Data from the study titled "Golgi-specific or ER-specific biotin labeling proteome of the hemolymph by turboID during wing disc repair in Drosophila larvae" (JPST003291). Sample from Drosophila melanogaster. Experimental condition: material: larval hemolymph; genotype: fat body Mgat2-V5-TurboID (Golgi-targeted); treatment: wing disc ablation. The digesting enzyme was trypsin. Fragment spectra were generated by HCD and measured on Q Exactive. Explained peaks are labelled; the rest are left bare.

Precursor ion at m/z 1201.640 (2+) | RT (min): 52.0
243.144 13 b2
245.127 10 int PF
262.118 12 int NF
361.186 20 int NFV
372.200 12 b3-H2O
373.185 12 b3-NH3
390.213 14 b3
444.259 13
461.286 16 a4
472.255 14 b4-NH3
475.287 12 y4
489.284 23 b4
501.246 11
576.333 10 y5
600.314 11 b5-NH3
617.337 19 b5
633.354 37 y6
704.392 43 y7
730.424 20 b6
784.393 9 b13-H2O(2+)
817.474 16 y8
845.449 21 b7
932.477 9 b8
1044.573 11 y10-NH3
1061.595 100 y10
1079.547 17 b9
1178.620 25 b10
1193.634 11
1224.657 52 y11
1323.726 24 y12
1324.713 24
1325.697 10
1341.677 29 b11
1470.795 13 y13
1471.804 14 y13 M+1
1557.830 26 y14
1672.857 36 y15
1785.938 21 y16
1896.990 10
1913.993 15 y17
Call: KNFVQIDSFVYPFIAGTNTIK (confidence 0.99)
PTMs: none | Matched intensity: 90% | Bond coverage: 15 of 20 | Source protein: Larval serum protein 1 gamma chain (Lsp1gamma, P11997) | Position in protein: 602-622